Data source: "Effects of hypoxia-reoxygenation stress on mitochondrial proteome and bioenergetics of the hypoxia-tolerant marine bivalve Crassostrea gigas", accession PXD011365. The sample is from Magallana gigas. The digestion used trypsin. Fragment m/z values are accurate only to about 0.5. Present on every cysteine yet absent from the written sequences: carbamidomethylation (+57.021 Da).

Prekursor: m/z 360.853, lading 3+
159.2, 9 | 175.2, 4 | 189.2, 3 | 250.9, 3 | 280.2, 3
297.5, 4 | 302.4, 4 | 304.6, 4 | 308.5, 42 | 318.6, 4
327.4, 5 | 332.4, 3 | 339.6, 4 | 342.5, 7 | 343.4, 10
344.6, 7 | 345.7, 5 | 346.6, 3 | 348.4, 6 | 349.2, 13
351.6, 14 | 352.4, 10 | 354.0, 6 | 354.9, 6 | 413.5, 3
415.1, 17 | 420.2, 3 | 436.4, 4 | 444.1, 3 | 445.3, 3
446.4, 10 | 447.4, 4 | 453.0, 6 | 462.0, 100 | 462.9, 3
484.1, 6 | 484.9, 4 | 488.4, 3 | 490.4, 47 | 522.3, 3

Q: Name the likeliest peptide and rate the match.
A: TGPEHISSPR
Match confidence: high, 99%
Other possibilities: nothing close

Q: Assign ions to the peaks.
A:
462.0  y(8) 2+
490.4  y(9) 2+
308.5  y(8) 3+
446.4  y(4)
159.2  b(2)
447.4  y(4) M+1
175.2  y(1)
522.3  b(5)

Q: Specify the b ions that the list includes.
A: b2 and b5.

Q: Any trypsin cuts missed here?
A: No missed sites.